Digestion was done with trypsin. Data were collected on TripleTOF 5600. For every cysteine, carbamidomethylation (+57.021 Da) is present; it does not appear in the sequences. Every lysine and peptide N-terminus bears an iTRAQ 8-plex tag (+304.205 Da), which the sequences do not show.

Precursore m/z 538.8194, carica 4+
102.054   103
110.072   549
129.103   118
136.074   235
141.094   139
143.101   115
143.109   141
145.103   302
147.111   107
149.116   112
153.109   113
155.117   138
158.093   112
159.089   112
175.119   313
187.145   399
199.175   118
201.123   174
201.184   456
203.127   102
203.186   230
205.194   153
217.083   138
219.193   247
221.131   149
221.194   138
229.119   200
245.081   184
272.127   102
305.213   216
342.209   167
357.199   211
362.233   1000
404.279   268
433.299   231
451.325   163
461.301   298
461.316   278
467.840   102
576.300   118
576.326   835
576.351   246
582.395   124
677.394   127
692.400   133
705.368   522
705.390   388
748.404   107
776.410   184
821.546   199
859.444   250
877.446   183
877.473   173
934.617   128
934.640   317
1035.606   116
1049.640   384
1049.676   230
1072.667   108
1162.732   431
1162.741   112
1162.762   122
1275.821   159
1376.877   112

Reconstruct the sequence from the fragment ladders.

The precursor ion (m/z 538.8194, charge 4+) has a neutral mass of 2151.248 Da.

y-ion ladder, read starting at the C-terminus, from H2O plus a proton (19.018):
y1 175.119: +156.101 = R
y? 821.546: +646.427 = a gap, left open
y? 934.640: +113.094 = L/I
y? 1049.676: +115.036 = D
y? 1162.741: +113.065 = L/I
y? 1275.821: +113.080 = L/I
y? 1376.877: +101.056 = T
Mass difference, last y ion to MH+: 775.38 = a gap, left open

b ladder from the N-terminus, baseline proton = 1.007:
b1 362.233: +361.226 = G with the terminal +304.21
b2 461.301: +99.068 = V
b3 576.326: +115.025 = D
b4 705.368: +129.042 = E
b5 776.410: +71.042 = A
b6 877.446: +101.036 = T

The steps fix GVDEATLLDL[646.427 Da]R, where a mass stands for residues that they leave open. Mass does not tell L from I, so L stands for either.

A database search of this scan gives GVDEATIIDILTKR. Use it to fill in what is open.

646.427 = LTK[+304.2054] (calculated 646.432)
Calculated mass 2151.272 Da; observed 2151.248 Da.

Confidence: 0.99
Assignments: 102.054 -> imm(E) | 158.093 -> y1-NH3+ | 175.119 -> y1+ | 305.213 -> intact tag | 362.233 -> b1+ | 461.301 -> b2+ | 576.326 -> b3+ | 705.368 -> b4+ | 776.410 -> b5+ | 821.546 -> y4+ | 859.444 -> b6-H2O+ | 877.446 -> b6+ | 934.640 -> y5+ | 1049.676 -> y6+ | 1162.741 -> y7+ | 1275.821 -> y8+ | 1376.877 -> y9+